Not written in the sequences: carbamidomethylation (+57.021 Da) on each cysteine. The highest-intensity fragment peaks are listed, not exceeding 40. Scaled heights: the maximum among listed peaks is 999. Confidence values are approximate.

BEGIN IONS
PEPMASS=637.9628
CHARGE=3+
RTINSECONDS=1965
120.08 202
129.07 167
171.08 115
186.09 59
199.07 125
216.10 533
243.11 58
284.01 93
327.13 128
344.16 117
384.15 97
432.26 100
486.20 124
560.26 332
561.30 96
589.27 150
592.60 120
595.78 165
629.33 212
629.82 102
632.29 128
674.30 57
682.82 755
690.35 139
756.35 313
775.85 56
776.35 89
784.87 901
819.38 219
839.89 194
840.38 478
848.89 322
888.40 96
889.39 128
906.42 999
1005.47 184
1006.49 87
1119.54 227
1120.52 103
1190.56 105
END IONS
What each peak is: 906.42: y7, 784.87: y14(2+), 682.82: y12(2+), 216.10: b2, 840.38: y15-NH3(2+), 560.26: y9(2+), 848.89: y15(2+), 756.35: y13(2+), 1119.54: y9, 819.38: y6, 120.08: immonium F, 839.89: y15-H2O(2+), 1005.47: y8, 595.78: y10(2+), 690.35: y5, 632.29: precursor-NH3(3+), 327.13: b3-NH3, 889.39: b9-H2O, 199.07: b2-NH3, 344.16: b3, 1190.56: y10, 432.26: y3, 384.15: b4-NH3, 561.30: y4, 888.40: y7-H2O, 776.35: y14-NH3(2+), 186.09: int. QG, 243.11: int. NQ, 674.30: y12-NH3(2+), 775.85: y14-H2O(2+)
Leading candidate: TNQGFSSANVSEEEERK - 0.99
PTMs: none
Molecular formula: C77H122N24O33
Error: +3.1 ppm
Share of listed intensity explained: 85%
From protein: Uncharacterized protein C19orf44 (C19orf44, Q9H6X5)
Species: Homo sapiens
Precursor neutral mass: 1910.867 Da

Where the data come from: The sample material stems from Homo sapiens. MS2 fragmentation method: HCD.